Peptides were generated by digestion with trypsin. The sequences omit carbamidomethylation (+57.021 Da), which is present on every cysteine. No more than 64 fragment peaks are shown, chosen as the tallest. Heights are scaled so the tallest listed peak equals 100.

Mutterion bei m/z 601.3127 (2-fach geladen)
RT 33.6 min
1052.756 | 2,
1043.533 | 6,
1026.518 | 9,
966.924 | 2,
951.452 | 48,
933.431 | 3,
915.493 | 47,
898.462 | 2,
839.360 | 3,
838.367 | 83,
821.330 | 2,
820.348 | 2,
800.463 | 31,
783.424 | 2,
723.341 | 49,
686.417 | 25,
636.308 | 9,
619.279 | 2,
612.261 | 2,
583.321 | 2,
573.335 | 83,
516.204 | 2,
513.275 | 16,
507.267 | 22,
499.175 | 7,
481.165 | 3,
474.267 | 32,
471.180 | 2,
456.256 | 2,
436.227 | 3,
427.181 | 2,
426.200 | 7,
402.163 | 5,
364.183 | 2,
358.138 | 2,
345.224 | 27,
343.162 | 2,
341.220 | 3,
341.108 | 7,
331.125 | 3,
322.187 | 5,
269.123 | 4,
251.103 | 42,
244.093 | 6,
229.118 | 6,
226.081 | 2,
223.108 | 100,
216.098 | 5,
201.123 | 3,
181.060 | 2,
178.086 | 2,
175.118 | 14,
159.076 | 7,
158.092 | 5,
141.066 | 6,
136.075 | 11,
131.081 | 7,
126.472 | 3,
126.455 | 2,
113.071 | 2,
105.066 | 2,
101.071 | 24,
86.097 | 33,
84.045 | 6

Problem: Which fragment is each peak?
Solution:
y1	175.12
y3	345.22
y4	474.27
y5	573.34
y6	686.42
y7	800.46
y8	915.49
b2	159.08
b4	402.16
b5	516.20
y1-NH3	158.09
y4-H2O	456.26
y8-NH3	898.46
y9-NH3	1026.52
y9-H2O++	513.28
b2-H2O	141.07
b3-H2O	269.12
b5-NH3	499.18
b6-NH3	612.26
a2	131.08
internal VE-CO	201.12
internal SQ	216.10
internal VE	229.12
internal QD	244.09
internal SQD	331.13
internal DNI	343.16
internal QDN	358.14
imm(E-H2O)	84.05
imm(L/I)	86.10
imm(Q)	101.07

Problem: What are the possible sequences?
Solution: ASQDNIVEGLR
How sure: 99%

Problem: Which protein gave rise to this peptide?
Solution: R3H domain-containing protein (SMACR_02707, A0A8S9A6S9), residues 90 to 100.

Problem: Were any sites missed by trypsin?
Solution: The peptide contains none.